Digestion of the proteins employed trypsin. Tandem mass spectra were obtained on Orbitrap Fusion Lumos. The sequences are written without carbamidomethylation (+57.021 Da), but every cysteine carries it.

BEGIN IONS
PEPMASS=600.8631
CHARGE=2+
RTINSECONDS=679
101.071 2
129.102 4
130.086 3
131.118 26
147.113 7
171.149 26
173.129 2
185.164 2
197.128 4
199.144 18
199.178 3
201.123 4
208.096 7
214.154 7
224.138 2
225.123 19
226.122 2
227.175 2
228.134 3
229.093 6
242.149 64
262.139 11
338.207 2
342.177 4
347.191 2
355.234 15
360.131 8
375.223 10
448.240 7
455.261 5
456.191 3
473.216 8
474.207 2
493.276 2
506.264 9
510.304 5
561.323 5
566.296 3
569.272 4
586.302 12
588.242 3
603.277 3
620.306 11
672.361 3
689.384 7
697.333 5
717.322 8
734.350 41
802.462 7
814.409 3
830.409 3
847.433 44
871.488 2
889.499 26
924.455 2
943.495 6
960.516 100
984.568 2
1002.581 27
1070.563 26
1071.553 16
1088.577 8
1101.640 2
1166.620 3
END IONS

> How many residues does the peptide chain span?
Residues: 11.

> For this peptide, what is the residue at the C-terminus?
Residue: lysine (K).

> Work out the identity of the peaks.
101.071,immonium Q
129.102,y1-H2O
130.086,y1-NH3
147.113,y1
171.149,a2
199.144,b2
347.191,y3
355.234,LQL internal
448.240,y4
493.276,y9-NH3²⁺
561.323,y5
672.361,y6-NH3
689.384,y6
802.462,y7
871.488,y8-H2O
889.499,y8
984.568,y9-H2O
1002.581,y9
1101.640,y10

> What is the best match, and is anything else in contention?
VVISLQLTAEK (confidence 99%)

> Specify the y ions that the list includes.
y1, y3, y4, y5, y6, y7, y8, y9 and y10.

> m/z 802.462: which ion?
What appears at m/z 802.462 is y7, namely the last 7 residues (LQLTAEK), charge 1+.

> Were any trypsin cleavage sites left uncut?
Zero missed sites.